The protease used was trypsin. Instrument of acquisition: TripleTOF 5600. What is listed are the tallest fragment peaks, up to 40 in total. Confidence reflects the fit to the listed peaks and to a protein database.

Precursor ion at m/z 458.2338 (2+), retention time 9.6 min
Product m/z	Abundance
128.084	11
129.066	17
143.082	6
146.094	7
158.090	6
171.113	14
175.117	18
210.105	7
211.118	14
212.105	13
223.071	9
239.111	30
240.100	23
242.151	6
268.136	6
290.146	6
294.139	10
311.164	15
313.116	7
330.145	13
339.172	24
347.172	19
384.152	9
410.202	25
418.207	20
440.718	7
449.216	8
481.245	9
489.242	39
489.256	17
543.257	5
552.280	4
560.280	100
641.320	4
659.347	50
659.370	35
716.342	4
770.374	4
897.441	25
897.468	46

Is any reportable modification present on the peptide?
No.

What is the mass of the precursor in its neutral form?
Using (m/z − 1.00728) × 2, the mass is 914.453 Da.

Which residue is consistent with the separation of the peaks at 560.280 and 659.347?
Here the gap is 99.067, a match for valine (V) with its residue mass of 99.068.

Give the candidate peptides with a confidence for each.
  QQVAAAGDR (confidence 99%)

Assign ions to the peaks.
[(175.12, "y1"), (290.15, "y2"), (347.17, "y3"), (418.21, "y4"), (489.24, "y5"), (560.28, "y6"), (659.35, "y7"), (330.15, "y3-NH3"), (543.26, "y6-NH3"), (770.37, "y8-NH3"), (239.11, "b2-H2O"), (240.10, "b2-NH3"), (410.20, "b4-NH3"), (481.25, "b5-NH3"), (552.28, "b6-NH3"), (129.07, "AG internal"), (143.08, "AA internal"), (171.11, "VA internal"), (242.15, "VAA internal")]

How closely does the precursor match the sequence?
The calculated value is m/z 458.2358, and the resulting error is -4.3 ppm.

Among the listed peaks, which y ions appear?
y1, y2, y3, y4, y5, y6 and y7.

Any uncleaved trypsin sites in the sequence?
None were missed.